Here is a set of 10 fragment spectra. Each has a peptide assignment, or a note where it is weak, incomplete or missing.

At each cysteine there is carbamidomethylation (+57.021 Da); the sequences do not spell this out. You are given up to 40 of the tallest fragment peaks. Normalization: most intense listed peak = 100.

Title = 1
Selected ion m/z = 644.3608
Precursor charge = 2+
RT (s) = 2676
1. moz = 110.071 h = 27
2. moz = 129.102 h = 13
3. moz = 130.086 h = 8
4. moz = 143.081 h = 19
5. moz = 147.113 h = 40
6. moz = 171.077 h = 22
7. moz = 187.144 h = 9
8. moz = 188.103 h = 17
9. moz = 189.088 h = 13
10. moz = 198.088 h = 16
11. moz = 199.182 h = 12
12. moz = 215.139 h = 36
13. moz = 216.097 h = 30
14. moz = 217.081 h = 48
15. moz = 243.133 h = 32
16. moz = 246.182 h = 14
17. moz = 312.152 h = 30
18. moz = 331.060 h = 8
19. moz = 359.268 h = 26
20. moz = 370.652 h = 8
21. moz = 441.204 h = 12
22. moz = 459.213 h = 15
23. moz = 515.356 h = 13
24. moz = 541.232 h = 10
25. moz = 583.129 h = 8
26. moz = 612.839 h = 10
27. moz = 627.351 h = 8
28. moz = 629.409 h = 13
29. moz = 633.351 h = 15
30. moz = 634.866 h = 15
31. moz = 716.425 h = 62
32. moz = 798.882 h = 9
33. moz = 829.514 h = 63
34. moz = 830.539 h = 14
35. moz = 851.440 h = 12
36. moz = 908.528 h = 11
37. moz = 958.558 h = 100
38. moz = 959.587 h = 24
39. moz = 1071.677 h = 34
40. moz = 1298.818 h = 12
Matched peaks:
m/z 129.102: y(1)-H2O+
m/z 130.086: y(1)-NH3+
m/z 147.113: y(1)+
m/z 187.144: int TL-CO
m/z 189.088: a(2)+
m/z 215.139: int TL
m/z 217.081: b(2)+
m/z 243.133: int LE
m/z 246.182: y(2)+
m/z 312.152: b(3)-H2O+
m/z 359.268: y(3)+
m/z 441.204: b(4)-H2O+
m/z 459.213: b(4)+
m/z 515.356: y(5)+
m/z 629.409: y(6)+
m/z 716.425: y(7)+
m/z 829.514: y(8)+
m/z 958.558: y(9)+
Hits:
* N(deam)TLELSNGVIVK	99%
Error: -0.9 ppm; Backbone bonds with an ion: 9 of 11; Residues the ladder does not order: N1-T2, G8-V9

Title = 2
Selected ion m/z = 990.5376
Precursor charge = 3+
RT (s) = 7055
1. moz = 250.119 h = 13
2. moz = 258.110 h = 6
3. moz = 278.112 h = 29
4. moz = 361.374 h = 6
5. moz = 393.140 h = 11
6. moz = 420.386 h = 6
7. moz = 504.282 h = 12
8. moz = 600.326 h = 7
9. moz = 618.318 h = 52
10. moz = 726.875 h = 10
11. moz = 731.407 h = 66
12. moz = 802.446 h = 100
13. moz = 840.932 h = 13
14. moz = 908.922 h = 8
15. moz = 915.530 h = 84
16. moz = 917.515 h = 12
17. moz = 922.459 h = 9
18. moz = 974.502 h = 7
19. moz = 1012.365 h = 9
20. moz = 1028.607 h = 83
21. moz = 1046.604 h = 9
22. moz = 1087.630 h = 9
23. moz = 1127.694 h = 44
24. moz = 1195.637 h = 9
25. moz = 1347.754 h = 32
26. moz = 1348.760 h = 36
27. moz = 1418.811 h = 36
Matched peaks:
m/z 250.119: a(2)+
m/z 258.110: int QE
m/z 278.112: b(2)+
m/z 393.140: b(3)+
m/z 504.282: y(4)+
m/z 618.318: y(5)+
m/z 726.875: b(12)++
m/z 731.407: y(6)+
m/z 802.446: y(7)+
m/z 915.530: y(8)+
m/z 1028.607: y(9)+
m/z 1127.694: y(10)+
m/z 1195.637: b(10)+
m/z 1347.754: y(12)+
m/z 1348.760: y(12)+ 13C
m/z 1418.811: y(13)+
Hits:
* NYDLSFLKTIQEVAGYVLIALNTVER	99%
Error: -0.0 ppm; Backbone bonds with an ion: 13 of 25; Residues the ladder does not order: N1-Y2, L4-I10, Q11-E12, G15-Y16, T23-R26

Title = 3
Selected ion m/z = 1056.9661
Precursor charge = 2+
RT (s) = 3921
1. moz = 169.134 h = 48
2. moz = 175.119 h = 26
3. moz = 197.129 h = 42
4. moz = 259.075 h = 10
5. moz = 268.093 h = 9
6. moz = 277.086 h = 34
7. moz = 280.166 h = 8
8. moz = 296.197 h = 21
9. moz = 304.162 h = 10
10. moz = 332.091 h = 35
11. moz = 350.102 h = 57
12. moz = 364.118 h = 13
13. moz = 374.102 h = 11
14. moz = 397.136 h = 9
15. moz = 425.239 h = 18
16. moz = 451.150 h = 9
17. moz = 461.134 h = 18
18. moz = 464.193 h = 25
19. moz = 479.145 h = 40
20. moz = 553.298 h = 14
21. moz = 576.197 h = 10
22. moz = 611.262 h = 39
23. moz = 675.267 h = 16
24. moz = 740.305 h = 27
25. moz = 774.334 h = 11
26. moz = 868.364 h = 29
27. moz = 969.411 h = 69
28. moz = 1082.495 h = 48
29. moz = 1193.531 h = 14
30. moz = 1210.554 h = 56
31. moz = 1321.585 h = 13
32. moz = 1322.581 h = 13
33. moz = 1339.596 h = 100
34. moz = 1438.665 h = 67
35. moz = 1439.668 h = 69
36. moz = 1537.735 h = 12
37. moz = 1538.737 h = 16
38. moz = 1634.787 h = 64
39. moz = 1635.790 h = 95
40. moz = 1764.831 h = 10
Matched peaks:
m/z 169.134: int PV-CO
m/z 175.119: y(1)+
m/z 197.129: int PV
m/z 259.075: int M(ox)E-H2O
m/z 277.086: int M(ox)E
m/z 296.197: int PVV
m/z 304.162: y(2)+
m/z 332.091: b(3)-H2O+
m/z 350.102: b(3)+
m/z 364.118: int SM(ox)E
m/z 425.239: int EPVV
m/z 451.150: a(4)+
m/z 461.134: b(4)-H2O+
m/z 464.193: y(3)+
m/z 479.145: b(4)+
m/z 553.298: int PVVEQ
m/z 576.197: b(5)+
m/z 611.262: y(4)+
m/z 675.267: b(6)+
m/z 740.305: y(5)+
m/z 774.334: b(7)+
m/z 868.364: y(6)+
m/z 969.411: y(7)+
m/z 1082.495: y(8)+
m/z 1193.531: y(9)-NH3+
m/z 1210.554: y(9)+
m/z 1321.585: y(10)-H2O+
m/z 1322.581: y(10)-NH3+
m/z 1339.596: y(10)+
m/z 1438.665: y(11)+
m/z 1439.668: y(11)+ 13C
m/z 1537.735: y(12)+
m/z 1538.737: y(12)+ 13C
m/z 1634.787: y(13)+
m/z 1635.790: y(13)+ 13C
Hits:
* DSM(ox)EPVVEQLTQEFCER	99%
Error: +1.7 ppm; Backbone bonds with an ion: 14 of 16; Residues the ladder does not order: D1-M3

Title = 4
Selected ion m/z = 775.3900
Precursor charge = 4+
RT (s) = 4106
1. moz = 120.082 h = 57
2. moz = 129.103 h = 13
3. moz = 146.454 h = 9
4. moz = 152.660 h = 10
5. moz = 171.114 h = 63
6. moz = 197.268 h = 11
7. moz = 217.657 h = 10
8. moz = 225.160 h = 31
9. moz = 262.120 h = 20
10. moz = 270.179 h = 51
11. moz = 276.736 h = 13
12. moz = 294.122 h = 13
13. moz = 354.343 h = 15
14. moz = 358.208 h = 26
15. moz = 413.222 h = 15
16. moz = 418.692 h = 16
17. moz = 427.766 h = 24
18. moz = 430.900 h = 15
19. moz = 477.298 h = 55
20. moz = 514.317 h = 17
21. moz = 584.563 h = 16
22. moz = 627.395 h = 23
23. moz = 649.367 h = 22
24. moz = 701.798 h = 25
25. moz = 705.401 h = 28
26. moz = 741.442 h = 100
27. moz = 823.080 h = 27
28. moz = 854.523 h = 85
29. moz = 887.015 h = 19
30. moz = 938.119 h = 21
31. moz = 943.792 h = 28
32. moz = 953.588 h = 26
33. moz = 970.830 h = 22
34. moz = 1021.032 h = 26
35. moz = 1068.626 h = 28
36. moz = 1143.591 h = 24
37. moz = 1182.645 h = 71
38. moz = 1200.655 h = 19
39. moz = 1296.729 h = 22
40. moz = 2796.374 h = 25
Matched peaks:
m/z 120.082: Imm-F
m/z 129.103: y(1)-H2O+
m/z 171.114: b(2)+
m/z 270.179: b(3)+
m/z 358.208: y(3)+
m/z 427.766: y(7)++
m/z 477.298: y(8)++
m/z 514.317: y(4)+
m/z 627.395: y(5)+
m/z 705.401: y(13)++
m/z 741.442: y(6)+
m/z 854.523: y(7)+
m/z 943.792: y(28)+++
m/z 953.588: y(8)+
m/z 1021.032: y(20)++
m/z 1068.626: y(9)+
m/z 1182.645: y(11)+
Hits:
* IGVFN(deam)TSGGSHSGQNSGTLNGGDVINLRPNK	70%
* IGVFNTSGGSHSGQNSGTLNGGDVINLRPNK selected as M+1	10%

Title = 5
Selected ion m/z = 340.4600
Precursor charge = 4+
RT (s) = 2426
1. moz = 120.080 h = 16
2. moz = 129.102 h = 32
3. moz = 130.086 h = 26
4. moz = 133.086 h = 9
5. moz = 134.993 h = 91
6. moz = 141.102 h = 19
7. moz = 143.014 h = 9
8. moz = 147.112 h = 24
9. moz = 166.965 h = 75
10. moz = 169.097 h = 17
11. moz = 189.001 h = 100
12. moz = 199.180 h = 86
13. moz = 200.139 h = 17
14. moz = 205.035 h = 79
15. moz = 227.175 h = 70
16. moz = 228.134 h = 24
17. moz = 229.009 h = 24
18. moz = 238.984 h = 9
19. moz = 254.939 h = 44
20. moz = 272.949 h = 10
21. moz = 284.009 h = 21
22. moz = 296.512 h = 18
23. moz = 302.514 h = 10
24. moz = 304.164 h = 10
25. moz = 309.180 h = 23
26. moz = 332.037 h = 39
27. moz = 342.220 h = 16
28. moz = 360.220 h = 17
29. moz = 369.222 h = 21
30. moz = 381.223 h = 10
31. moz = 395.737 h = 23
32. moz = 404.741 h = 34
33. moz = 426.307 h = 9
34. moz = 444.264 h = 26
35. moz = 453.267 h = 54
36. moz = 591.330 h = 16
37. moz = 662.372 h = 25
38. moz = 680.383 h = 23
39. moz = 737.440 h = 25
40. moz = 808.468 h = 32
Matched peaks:
m/z 129.102: y(1)-H2O+
m/z 130.086: y(1)-NH3+
m/z 147.112: y(1)+
m/z 199.180: a(2)+
m/z 227.175: b(2)+
m/z 302.514: y(8)+++
m/z 360.220: y(6)-H2O++
m/z 369.222: y(6)++
m/z 381.223: y(3)+
m/z 395.737: y(7)-H2O++
m/z 404.741: y(7)++
m/z 444.264: y(8)-H2O++
m/z 453.267: y(8)++
m/z 737.440: y(6)+
m/z 808.468: y(7)+
Hits:
* LLNLPASLRPHK	90%
Error: -6.2 ppm; Backbone bonds with an ion: 6 of 11; Residues the ladder does not order: N3-L4, S7-R9, P10-H11

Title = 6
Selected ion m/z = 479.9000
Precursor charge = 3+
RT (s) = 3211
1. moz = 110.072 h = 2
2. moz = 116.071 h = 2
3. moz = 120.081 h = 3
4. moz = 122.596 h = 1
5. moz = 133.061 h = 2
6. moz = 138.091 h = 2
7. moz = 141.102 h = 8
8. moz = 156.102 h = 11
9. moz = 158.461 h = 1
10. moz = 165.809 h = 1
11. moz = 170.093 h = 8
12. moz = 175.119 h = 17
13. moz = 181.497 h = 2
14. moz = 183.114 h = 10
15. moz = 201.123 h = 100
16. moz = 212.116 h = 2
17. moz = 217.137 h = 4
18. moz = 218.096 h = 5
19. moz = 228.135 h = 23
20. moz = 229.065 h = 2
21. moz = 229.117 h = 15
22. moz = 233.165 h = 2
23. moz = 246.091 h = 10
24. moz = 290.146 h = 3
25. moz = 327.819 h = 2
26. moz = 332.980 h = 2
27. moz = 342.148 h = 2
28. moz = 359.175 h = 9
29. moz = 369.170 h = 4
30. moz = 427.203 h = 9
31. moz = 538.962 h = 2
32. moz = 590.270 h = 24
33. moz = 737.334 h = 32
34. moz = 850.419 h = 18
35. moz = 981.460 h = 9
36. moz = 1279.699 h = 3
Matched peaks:
m/z 110.072: Imm-H
m/z 120.081: Imm-F
m/z 175.119: y(1)+
m/z 201.123: a(2)+
m/z 229.117: b(2)+
m/z 290.146: y(2)+
m/z 369.170: y(5)++
m/z 427.203: y(3)+
m/z 590.270: y(4)+
m/z 737.334: y(5)+
m/z 850.419: y(6)+
m/z 981.460: y(7)+
Hits:
* DIIN(deam)MLFYHDR	98%
Error: +1.6 ppm; Backbone bonds with an ion: 8 of 10; Residues the ladder does not order: D1-I2, I3-N4

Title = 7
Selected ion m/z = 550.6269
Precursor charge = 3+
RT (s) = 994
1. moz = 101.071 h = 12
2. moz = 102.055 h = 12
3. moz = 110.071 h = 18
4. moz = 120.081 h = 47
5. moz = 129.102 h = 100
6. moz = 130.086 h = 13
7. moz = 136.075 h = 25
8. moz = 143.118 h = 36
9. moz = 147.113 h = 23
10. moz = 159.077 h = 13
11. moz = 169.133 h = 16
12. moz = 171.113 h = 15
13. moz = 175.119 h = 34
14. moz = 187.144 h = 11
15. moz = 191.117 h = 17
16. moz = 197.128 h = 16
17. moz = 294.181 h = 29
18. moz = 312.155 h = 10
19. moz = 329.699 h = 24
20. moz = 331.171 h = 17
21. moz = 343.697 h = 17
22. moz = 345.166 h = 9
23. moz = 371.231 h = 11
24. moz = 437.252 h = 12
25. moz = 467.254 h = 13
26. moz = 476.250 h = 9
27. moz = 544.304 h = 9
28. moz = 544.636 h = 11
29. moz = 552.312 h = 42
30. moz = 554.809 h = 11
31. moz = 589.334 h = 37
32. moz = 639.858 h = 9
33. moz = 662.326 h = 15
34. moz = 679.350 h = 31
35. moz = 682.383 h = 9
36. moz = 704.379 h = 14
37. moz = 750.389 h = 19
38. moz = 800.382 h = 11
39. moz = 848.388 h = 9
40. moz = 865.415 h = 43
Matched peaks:
m/z 101.071: Imm-Q
m/z 102.055: Imm-E
m/z 120.081: Imm-F
m/z 136.075: Imm-Y
m/z 175.119: y(1)+
m/z 191.117: a(2)+
m/z 312.155: int PVN(deam)
m/z 343.697: b(6)++
m/z 371.231: int KEL
m/z 437.252: y(3)+
m/z 476.250: b(4)+
m/z 589.334: b(5)+
m/z 662.326: y(5)-NH3+
m/z 679.350: y(5)+
m/z 750.389: y(6)+
m/z 848.388: y(7)-NH3+
m/z 865.415: y(7)+
Hits:
* AFKELPVN(deam)AQNYVR	99%
Error: +0.9 ppm; Backbone bonds with an ion: 8 of 13; Residues the ladder does not order: A1-E4, Q10-N11, Y12-V13

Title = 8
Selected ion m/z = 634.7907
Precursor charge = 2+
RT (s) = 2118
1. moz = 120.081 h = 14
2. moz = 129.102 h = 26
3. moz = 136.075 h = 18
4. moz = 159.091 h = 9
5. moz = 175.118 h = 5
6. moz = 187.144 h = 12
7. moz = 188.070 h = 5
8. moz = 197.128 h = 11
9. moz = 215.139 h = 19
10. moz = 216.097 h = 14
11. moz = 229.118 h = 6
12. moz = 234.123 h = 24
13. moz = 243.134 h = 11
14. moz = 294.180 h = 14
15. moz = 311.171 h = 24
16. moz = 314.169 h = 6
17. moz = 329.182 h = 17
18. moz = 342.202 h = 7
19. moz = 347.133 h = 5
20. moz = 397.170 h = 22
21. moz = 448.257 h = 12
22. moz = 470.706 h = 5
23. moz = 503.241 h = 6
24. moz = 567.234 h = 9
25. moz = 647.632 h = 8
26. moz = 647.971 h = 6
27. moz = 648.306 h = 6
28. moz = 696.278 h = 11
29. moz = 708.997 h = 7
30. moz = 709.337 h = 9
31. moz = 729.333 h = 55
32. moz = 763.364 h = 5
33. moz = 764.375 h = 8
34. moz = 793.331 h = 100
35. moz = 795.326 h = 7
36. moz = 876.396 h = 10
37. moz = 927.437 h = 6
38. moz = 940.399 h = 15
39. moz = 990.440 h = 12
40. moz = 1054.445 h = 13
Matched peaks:
m/z 120.081: Imm-F
m/z 175.118: y(1)+
m/z 187.144: a(2)+
m/z 197.128: b(2)-H2O+
m/z 215.139: b(2)+
m/z 216.097: int TN
m/z 311.171: b(3)-H2O+
m/z 329.182: b(3)+
m/z 397.170: y(6)++
m/z 470.706: y(7)++
m/z 503.241: y(4)-CH4SO+
m/z 567.234: y(4)+
m/z 696.278: y(5)+
m/z 729.333: y(6)-CH4SO+
m/z 793.331: y(6)+
m/z 876.396: y(7)-CH4SO+
m/z 940.399: y(7)+
m/z 990.440: y(8)-CH4SO+
m/z 1054.445: y(8)+
Hits:
* LTNFPEMM(ox)NR	60%
* LTNFPEM(ox)MNR	40%

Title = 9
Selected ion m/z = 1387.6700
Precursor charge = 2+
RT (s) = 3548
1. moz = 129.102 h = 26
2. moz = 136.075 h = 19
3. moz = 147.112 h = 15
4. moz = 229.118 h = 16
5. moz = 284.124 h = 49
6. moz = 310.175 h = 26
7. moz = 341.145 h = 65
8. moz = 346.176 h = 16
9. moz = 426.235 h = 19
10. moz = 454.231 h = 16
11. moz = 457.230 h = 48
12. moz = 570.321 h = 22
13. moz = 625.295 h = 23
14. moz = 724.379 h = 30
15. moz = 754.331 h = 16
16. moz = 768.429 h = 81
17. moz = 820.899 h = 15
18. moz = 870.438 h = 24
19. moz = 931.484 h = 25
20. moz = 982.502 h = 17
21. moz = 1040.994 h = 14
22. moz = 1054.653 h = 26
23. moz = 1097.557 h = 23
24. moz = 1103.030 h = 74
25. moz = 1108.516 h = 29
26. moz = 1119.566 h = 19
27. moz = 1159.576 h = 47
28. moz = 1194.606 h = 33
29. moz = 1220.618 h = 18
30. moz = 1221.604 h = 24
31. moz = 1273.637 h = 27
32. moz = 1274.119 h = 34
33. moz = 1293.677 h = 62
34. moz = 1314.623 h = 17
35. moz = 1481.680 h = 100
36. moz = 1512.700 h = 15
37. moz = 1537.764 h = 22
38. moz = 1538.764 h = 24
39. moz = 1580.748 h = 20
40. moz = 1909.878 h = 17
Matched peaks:
m/z 129.102: y(1)-H2O+
m/z 136.075: Imm-Y
m/z 147.112: y(1)+
m/z 229.118: b(2)+
m/z 457.230: b(4)+
m/z 570.321: b(5)+
m/z 625.295: y(5)+
m/z 724.379: int PVQHYV
m/z 754.331: y(6)+
m/z 1103.030: y(18)++
m/z 1108.516: y(9)+
m/z 1159.576: y(19)++
m/z 1194.606: b(10)+
m/z 1221.604: b(20)++
m/z 1273.637: y(21)++
m/z 1293.677: b(11)+
m/z 1314.623: b(22)++
m/z 1481.680: y(12)+
m/z 1580.748: y(13)+
Hits:
* LDLDIPVQHYVPEFPEKEYEGEK	90%
Error: -8.4 ppm; Backbone bonds with an ion: 10 of 22; Residues the ladder does not order: L1-D2, L3-D4, P6-Y10, P12-F14, P15-K17, Y19-E20, G21-E22

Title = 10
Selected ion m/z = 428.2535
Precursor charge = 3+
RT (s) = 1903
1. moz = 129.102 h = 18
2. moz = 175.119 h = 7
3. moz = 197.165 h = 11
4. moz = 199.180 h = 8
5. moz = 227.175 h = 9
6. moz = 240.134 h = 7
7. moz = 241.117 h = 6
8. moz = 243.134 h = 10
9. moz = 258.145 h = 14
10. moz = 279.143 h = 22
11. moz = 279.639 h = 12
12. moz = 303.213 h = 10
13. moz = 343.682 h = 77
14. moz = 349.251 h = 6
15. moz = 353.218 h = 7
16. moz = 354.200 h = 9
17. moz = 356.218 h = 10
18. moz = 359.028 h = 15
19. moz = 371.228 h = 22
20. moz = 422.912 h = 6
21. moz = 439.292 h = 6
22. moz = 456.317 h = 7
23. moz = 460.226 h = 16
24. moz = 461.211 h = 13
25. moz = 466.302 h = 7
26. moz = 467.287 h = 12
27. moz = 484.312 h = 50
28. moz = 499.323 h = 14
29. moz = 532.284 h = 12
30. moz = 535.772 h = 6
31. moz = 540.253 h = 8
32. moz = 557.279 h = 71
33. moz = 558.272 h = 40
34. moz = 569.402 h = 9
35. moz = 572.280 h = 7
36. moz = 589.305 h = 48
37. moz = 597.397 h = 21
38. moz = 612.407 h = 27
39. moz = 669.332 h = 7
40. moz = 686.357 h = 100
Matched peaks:
m/z 129.102: y(1)-H2O+
m/z 199.180: int LL-CO
m/z 227.175: int LL
m/z 240.134: b(2)-H2O+
m/z 241.117: b(2)-NH3+
m/z 243.134: int EL
m/z 258.145: b(2)+
m/z 303.213: y(2)+
m/z 343.682: y(6)++
m/z 353.218: b(3)-H2O+
m/z 354.200: b(3)-NH3+
m/z 356.218: int ELL
m/z 371.228: b(3)+
m/z 456.317: a(4)+
m/z 466.302: b(4)-H2O+
m/z 467.287: b(4)-NH3+
m/z 484.312: b(4)+
m/z 532.284: y(4)+
m/z 540.253: int PGNN(deam)R
m/z 569.402: a(5)+
m/z 572.280: y(5)-NH3+
m/z 589.305: y(5)+
m/z 597.397: b(5)+
m/z 669.332: y(6)-NH3+
m/z 686.357: y(6)+
Hits:
* KELLLPGNN(deam)RK	95%
* KELLLPGN(deam)NRK	5%
Error: -1.4 ppm; Backbone bonds with an ion: 7 of 10; Residues the ladder does not order: K1-E2, N8-N9, R10-K11

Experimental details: The sample analysed here came from Homo sapiens. Enzyme: trypsin. Peptide fragmentation: HCD.